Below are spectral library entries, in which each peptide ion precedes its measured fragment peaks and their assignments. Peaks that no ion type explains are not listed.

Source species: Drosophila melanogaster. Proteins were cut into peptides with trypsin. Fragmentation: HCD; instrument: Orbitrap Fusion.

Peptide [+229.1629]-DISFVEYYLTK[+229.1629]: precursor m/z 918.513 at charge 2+
120.081 91% = immonium F
136.076 32% = immonium Y
230.170 100% = intact tag
345.197 57% = b(1)
376.276 38% = y(1)
477.324 69% = y(2)
545.313 48% = b(3)
590.408 34% = y(3)
692.382 54% = b(4)
753.469 35% = y(4)
1083.562 36% = b(7)
Est. probability: 99%